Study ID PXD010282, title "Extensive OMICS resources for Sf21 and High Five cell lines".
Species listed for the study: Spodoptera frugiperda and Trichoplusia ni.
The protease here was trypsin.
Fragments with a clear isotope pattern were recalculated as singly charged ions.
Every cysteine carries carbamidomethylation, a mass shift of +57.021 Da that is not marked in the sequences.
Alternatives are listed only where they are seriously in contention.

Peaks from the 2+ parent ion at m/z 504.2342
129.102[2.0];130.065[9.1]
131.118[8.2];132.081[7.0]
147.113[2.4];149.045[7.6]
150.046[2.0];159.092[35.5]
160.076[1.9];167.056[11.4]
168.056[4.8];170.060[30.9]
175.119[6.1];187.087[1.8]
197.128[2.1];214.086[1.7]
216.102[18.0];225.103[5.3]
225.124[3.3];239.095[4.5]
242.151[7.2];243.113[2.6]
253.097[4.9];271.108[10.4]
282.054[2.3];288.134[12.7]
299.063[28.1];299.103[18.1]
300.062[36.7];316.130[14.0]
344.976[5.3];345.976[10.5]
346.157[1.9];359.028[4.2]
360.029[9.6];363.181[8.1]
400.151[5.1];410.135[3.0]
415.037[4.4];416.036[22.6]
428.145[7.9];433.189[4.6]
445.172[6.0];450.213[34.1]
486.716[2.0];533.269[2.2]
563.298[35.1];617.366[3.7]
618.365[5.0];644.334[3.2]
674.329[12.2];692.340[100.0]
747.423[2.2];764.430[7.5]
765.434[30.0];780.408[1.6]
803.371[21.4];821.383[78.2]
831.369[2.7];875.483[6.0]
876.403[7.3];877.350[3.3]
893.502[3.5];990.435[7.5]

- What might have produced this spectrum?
  WEEISGMR (99%)

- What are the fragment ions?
  imm. W (159.092), y1 (175.119), a2 (288.134), b2 (316.130), y3-17 (346.157), y3 (363.181), y4-17 (433.189), b3 (445.172), y4 (450.213), y5 (563.298), y6-18 (674.329), y6 (692.340), y7-18 (803.371), y7 (821.383)

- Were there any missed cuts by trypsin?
  Missed sites: 0.

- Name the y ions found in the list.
  y1, y3, y4, y5, y6 and y7.

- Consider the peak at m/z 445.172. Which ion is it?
  The ion b3 gives the peak at m/z 445.172; it corresponds to the first 3 residues (WEE), charge 1+.

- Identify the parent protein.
  Malonate--CoA ligase ACSF3, mitochondrial (LOC118277378, A0A9R0DG07, Spodoptera frugiperda), residues 366 to 373 (other genes whose proteins hold it: 2).